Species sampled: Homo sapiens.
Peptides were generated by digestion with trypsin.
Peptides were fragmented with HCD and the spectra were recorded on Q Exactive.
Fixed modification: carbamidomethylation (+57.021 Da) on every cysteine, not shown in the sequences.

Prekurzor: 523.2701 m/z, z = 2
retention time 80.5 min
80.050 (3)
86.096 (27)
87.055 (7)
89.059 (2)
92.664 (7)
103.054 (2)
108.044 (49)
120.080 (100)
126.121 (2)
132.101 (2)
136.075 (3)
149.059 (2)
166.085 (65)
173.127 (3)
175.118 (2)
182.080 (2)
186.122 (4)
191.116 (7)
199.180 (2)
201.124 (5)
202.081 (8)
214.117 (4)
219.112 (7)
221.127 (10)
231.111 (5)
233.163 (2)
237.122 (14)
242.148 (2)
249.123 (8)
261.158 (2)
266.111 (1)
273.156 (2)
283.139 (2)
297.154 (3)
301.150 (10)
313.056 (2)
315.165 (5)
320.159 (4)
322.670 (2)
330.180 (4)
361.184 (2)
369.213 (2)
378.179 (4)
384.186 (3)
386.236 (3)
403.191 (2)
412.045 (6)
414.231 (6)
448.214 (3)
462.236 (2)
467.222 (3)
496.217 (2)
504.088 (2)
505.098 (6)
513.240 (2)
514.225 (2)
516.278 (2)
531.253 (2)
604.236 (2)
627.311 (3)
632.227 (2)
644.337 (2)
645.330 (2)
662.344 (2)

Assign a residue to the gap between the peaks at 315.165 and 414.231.
gap=99.066; residue=valine (V); residue mass=99.068

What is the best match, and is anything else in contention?
ISNVFTFAF [almost certain, 99%]

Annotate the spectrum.
* 166.085 = y1
* 237.122 = y2
* 384.186 = y3
* 201.124 = b2
* 315.165 = b3
* 414.231 = b4
* 662.344 = b6
* 219.112 = y2-18
* 467.222 = y4-18
* 297.154 = b3-18
* 644.337 = b6-18
* 645.330 = b6-17
* 173.127 = a2
* 386.236 = a4
* 186.122 = int(NV-28)
* 202.081 = int(SN)
* 214.117 = int(NV)
* 221.127 = int(FT-28)
* 231.111 = int(FT-18)
* 249.123 = int(FT)
* 283.139 = int(SNV-18)
* 301.150 = int(SNV)
* 320.159 = int(TFA)
* 361.184 = int(NVF)
* 448.214 = int(SNVF)
* 462.236 = int(NVFT)
* 86.096 = L/I immonium
* 87.055 = N immonium
* 120.080 = F immonium

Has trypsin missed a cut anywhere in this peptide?
Missed cleavages: none.

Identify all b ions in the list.
b2, b3, b4 and b6.

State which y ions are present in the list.
y1, y2 and y3.